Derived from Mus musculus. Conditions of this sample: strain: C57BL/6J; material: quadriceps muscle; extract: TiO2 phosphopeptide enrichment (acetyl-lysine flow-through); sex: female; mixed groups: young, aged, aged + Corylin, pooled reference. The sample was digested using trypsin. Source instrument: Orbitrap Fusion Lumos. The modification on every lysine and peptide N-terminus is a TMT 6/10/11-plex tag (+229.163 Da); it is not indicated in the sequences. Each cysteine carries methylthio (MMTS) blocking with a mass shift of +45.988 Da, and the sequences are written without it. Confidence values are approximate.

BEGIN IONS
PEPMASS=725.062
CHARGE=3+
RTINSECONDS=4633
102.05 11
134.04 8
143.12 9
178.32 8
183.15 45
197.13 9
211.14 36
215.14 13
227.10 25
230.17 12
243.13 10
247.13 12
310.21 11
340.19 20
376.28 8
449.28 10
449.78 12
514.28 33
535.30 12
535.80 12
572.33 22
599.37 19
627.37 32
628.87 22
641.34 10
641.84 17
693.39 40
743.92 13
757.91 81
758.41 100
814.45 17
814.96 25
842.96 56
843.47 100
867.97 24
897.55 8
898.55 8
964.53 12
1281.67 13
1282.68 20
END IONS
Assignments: 134.04 is y1 +D | 247.13 is y2 +L | 572.33 is b8++ | 628.87 is b9++ +L | 693.39 is b10++ +E | 757.91 is b11++ +E | 814.45 is b12++ +L | 842.96 is b13++ +G | 535.30 is b7-NH3++ | 102.05 is imm. E | 230.17 is tag ion | 535.80 is b7-NH3++ iso1 | 758.41 is b11++ iso1 | 814.96 is b12++ iso1 | 843.47 is b13++ iso1
Candidate peptides:
- RPFTQNLGLEELGIELD [99%]
Share of listed intensity explained: 55% | Bonds covered: 8 of 16 | Protein: Dihydrolipoyl dehydrogenase, mitochondrial (Dld, O08749) | Position in protein: 316-332 | Taxon: Mus musculus | Precursor neutral mass: 2172.164 Da | Order not fixed by the main ion series: R1-G8, I14-E15